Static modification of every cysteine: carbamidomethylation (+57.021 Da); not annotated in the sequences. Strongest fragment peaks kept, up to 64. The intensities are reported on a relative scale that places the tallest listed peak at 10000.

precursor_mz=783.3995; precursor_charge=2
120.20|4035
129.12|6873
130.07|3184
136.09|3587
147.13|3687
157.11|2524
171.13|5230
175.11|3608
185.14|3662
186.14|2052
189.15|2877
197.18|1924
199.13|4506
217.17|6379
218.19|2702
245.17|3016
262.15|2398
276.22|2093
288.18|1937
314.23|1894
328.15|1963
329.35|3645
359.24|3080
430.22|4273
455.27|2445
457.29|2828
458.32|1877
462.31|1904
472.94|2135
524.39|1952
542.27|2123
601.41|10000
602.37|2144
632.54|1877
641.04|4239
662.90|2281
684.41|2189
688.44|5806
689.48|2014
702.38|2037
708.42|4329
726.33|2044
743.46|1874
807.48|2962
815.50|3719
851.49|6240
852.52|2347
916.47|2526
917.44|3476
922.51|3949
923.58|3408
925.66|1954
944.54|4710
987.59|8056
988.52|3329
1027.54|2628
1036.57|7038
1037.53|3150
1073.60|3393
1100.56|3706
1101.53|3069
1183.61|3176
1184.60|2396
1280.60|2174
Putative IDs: {"VVSPFNAYSPSGNVK": "confident"}
Modified residues: none; Formula: C71H108N18O22; Theoretical neutral mass: 1564.7886 Da; Precursor mass error: -2.6 ppm; Share of listed intensity explained: 40%; From protein: glutamate carboxypeptidase II (A0A913WVY8); Protein's organism: Exaiptasia diaphana; Measured neutral mass: 1564.784 Da; Residues the ladder does not order: P10-V14
Identified fragments: {"y(6)": 601.41, "y(10)": 1036.57, "y(1)-H2O": 129.12, "y(8)": 851.49, "y(7)": 688.44, "a(2)": 171.13, "b(2)": 199.13, "y(12)^2": 641.04, "F immonium": 120.20, "y(9)": 922.51, "y(1)": 147.13, "Y immonium": 136.09, "y(11)": 1183.61, "y(10)+i": 1037.53, "y(11)+i": 1184.60, "y(8)+i": 852.52, "y(13)^2": 684.41, "y(12)": 1280.60, "y(6)+i": 602.37, "y(7)+i": 689.48}

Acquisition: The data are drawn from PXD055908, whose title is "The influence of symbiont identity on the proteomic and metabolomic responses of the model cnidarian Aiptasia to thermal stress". The sample was prepared from Exaiptasia diaphana. Sample details: material: host tissue fraction (symbionts removed). The proteins underwent trypsin digestion. Peptides were fragmented with HCD and the spectra were recorded on Orbitrap Fusion Lumos. Fragment tolerance: 0.5 m/z.